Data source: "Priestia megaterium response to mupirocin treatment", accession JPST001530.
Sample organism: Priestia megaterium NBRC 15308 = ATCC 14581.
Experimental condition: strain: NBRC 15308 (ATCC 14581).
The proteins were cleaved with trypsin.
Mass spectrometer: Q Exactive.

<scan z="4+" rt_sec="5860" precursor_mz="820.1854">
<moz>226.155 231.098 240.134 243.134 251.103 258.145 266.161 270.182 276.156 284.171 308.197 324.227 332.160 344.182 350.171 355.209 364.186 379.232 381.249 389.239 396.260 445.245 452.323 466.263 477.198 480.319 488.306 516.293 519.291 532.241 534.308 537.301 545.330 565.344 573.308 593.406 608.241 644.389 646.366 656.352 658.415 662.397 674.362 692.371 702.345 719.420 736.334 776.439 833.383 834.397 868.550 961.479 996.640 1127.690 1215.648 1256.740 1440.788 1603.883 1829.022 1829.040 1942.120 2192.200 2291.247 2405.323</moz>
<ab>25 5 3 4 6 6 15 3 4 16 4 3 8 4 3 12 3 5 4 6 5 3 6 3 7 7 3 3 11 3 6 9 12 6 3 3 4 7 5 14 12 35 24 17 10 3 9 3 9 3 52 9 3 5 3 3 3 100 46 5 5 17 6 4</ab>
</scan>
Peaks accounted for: 276.156 y2 | 389.239 y3 | 488.306 y4 | 545.330 y5 | 658.415 y6 | 868.550 y8 | 996.640 y9 | 1127.690 y10 | 1256.740 y11 | 1603.883 y14 | 1829.022 y16 | 1942.120 y17 | 2192.200 y19 | 2291.247 y20 | 258.145 y2-H2O | 226.155 PK internal | 231.098 TE internal | 243.134 EL internal | 251.103 SY internal | 270.182 LGV internal | 324.227 PIL internal | 332.160 VSY-H2O internal | 344.182 TEL internal | 350.171 VSY internal | 364.186 SYI internal | 381.249 PILG internal | 452.323 KPIL internal | 477.198 PSYE internal | 480.319 PILGV internal | 593.406 PILGVI internal | 608.241 PSYEM internal | 702.345 PKPSYE internal | 736.334 PSYEMK internal
Call: AAGNCNTELLVSYIPKPSYEMKPILGVIEK, 90%
Mods: none
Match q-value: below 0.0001
From protein: HMGL-like family protein (BG04_4046, A0A0B6ALK5)
Taxon: Priestia megaterium
Observed mass: 3276.712 Da